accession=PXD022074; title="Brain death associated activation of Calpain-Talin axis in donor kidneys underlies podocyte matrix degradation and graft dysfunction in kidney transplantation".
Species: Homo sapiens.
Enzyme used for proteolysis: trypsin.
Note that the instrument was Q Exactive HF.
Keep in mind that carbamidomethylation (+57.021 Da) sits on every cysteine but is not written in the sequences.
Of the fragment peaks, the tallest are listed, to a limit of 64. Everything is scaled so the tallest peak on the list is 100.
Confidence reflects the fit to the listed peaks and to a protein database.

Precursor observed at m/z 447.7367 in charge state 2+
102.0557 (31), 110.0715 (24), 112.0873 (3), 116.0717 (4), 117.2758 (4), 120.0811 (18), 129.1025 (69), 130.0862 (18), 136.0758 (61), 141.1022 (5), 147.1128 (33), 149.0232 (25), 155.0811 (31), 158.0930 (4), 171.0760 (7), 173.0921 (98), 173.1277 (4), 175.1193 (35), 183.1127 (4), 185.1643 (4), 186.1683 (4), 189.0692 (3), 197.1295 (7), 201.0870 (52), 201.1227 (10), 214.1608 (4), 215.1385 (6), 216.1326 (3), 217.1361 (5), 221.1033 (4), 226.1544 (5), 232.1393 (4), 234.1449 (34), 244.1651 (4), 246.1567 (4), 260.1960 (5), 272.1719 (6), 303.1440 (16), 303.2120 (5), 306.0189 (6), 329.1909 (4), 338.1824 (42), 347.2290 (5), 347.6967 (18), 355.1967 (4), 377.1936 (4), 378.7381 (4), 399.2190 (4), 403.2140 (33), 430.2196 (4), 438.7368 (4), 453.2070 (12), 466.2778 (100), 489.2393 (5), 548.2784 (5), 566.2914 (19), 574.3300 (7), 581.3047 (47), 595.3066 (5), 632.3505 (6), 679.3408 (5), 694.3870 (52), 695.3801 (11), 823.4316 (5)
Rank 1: AELDYRK (confidence 99%)
Modified residues: none
Share of listed intensity explained: 59%
Bond coverage: 6 of 6
Neutral mass: 893.459 Da
Order not shown by the fragments: none
Assigned peaks: Imm-E at 102.0557; Imm-R-NH3 at 112.0873; y1-H2O at 129.1025; y1-NH3 at 130.0862; Imm-Y at 136.0758; y1 at 147.1128; a2 at 173.0921; b2 at 201.0870; y2 at 303.2120; y5^2 at 347.6967; y6-H2O^2 at 403.2140; parent-H2O^2 at 438.7368; y3 at 466.2778; y4 at 581.3047; y5 at 694.3870; y6 at 823.4316